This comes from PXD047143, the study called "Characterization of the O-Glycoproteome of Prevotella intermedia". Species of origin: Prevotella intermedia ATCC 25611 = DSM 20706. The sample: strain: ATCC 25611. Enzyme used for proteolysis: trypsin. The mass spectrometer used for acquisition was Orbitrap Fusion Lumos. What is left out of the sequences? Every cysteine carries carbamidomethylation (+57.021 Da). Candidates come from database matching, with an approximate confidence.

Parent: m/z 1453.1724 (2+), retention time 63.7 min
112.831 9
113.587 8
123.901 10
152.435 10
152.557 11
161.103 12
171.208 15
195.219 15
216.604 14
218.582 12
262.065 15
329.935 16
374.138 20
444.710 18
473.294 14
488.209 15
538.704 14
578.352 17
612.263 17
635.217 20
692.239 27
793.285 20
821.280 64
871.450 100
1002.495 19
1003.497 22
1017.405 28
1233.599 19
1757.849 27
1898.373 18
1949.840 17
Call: (+26)-TMDCTGEITLPEGIEMVMPGDNVEIK [0.40]
Precursor neutral mass: 2904.330 Da
Assigned peaks:
y8	871.450
y9	1002.495
y16	1757.849
b3	374.138
b5	635.217
b6	692.239
b7	821.280
b9-18	1017.405
a7	793.285
internal PGDNVE	612.263
y9 iso1	1003.497